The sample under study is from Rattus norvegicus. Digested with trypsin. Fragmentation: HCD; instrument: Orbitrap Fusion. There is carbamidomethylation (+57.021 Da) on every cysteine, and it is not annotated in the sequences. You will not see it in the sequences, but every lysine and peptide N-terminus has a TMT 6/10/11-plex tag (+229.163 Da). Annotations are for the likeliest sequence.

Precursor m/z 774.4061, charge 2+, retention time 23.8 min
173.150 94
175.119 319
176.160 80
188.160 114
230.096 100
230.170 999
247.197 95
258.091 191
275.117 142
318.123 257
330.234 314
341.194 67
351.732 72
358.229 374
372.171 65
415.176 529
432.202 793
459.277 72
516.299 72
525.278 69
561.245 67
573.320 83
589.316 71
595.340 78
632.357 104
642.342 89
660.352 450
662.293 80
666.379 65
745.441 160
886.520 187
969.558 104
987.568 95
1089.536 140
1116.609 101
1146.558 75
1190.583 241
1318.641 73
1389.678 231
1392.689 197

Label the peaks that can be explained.
y1 at 175.119; internal-PC-CO at 230.096; tag ion at 230.170; internal-PC at 258.091; y2-NH3 at 318.123; a1 at 330.234; b1 at 358.229; y3-NH3 at 415.176; y3 at 432.202; b2 at 459.277; b3 at 516.299; y4 at 561.245; b4 at 573.320; a5 at 632.357; b5-H2O at 642.342; b5 at 660.352; y5 at 662.293; b7 at 886.520; b8-H2O at 969.558; b8 at 987.568; y10 at 1089.536; b9 at 1116.609; y11 at 1190.583

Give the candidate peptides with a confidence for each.
QTGGSLLTEPCR (high, 99%)